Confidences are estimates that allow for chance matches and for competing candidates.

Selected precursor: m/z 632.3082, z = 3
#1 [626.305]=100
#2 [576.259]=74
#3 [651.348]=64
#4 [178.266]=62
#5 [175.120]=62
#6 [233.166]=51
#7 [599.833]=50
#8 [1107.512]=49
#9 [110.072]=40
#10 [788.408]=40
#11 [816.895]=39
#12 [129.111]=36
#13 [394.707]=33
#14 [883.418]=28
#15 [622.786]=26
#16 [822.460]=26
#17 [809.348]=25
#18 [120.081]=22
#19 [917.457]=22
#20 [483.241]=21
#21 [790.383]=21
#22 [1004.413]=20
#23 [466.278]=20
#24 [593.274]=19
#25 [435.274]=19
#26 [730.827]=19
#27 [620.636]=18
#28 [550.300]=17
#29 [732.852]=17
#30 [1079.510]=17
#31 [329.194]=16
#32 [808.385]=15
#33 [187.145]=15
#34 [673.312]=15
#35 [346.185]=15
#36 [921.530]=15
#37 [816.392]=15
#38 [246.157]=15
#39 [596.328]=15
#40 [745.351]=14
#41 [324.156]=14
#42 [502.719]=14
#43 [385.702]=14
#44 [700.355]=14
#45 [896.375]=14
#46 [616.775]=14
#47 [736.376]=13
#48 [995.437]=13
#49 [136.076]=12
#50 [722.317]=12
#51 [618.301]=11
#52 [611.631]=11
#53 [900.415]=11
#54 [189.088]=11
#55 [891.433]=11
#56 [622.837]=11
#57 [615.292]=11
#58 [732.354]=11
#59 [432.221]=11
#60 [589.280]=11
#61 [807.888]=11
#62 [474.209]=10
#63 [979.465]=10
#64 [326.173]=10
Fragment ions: 175.120 y1 +R; 435.274 y3 +FL; 550.300 y4 +D; 651.348 y5 +T; 788.408 y6 +H; 394.707 y6++; 917.457 y7 +E; 732.354 y13++; 189.088 b2 +ST; 432.221 b4 +SR; 790.383 b8; 891.433 b9 +T; 1107.512 b11 +SE; 622.786 b12++ +H; 673.312 b13++ +T; 730.827 b14++ +D; 385.702 y6-H2O++; 722.317 b14-NH3++; 1079.510 a11; 626.305 parent-H2O+++; 110.072 imm. H; 120.081 imm. F; 732.852 y13++ iso1
Assignment: STSRPGGFTSEHTDFLR (99%)
Formula: C81H123N25O28
Calculated monoisotopic mass: 1893.8969 Da
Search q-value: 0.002
Source protein: Adenylate cyclase protein (cyaG2, Q2K3W7)
Location: 161-177
Organism: Rhizobium etli
Measured neutral mass: 1893.903 Da
Specificity: one end was not made by the enzyme
Stretches of unproven order: S1-T2, S3-R4, P5-F8, F15-L16

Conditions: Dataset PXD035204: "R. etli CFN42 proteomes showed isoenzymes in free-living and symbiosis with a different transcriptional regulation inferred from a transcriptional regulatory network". The sample comes from Rhizobium etli CFN 42. Recorded for this sample: strain: CFN42; material: bacteroids from root nodules; setting: symbiosis with Phaseolus vulgaris; time: 18 days post-inoculation. The digest was prepared with trypsin. These are HCD spectra acquired on LTQ.